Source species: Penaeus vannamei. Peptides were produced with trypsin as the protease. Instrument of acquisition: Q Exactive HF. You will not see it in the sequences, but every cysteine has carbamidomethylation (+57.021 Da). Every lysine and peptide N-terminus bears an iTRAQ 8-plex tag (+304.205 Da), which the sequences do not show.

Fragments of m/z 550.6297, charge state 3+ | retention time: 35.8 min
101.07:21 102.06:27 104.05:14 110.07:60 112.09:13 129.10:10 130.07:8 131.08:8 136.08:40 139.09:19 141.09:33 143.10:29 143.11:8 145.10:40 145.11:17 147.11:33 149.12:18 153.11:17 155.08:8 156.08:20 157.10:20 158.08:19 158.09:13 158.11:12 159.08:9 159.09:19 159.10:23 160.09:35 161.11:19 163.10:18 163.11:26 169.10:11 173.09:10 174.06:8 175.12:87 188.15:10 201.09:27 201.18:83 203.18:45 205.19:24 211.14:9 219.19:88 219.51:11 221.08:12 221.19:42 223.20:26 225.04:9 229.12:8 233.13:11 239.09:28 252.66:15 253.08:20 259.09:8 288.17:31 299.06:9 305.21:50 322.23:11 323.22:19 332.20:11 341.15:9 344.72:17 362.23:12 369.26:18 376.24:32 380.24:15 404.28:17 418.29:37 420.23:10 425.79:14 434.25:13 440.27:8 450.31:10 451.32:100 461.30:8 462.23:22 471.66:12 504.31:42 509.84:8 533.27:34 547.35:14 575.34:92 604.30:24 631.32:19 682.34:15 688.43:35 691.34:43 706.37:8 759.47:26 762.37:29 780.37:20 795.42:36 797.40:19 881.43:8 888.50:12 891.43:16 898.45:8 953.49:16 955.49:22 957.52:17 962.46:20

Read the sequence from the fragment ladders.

Precursor m/z 550.6297, charge 3+, neutral mass 1648.867 Da.

y series (read from the C-terminus; start 19.018, water plus a proton):
y1 175.12: +156.10 = R
y? 462.23: +287.11 = tentatively T + W, order unknown
y? 533.27: +71.04 = A
y? 604.30: +71.03 = A
y? 691.34: +87.04 = S
y? 762.37: +71.03 = A
y? 891.43: +129.06 = E
y? 962.46: +71.03 = A
Going from the last y ion to the whole peptide (MH+): 687.41 = residues left unassigned

Reading from the N-terminal end, the b series starts at a proton (1.007):
b1 376.24: +375.23 = A with the terminal +304.21
b2 504.31: +128.07 = Q
b3 575.34: +71.03 = A
b4 688.43: +113.09 = L/I
b5 759.47: +71.04 = A
b6 888.50: +129.03 = E

Result: AQALAEASAA[287.11]R, incomplete where a mass is shown. I and L are not distinguished.

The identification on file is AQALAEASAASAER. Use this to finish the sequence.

The gap of 287.11 is SAE, calculated 287.112.
Its calculated mass is 1648.869 Da, and the precursor gives 1648.867.

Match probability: 99%
Explained peaks: 101.07 = immonium Q, 102.06 = immonium E, 112.09 = immonium R-NH3, 158.09 = y1-NH3, 175.12 = y1, 376.24 = b1, 462.23 = y4, 504.31 = b2, 533.27 = y5, 547.35 = a3, 575.34 = b3, 604.30 = y6, 688.43 = b4, 691.34 = y7, 759.47 = b5, 762.37 = y8, 888.50 = b6, 891.43 = y9, 962.46 = y10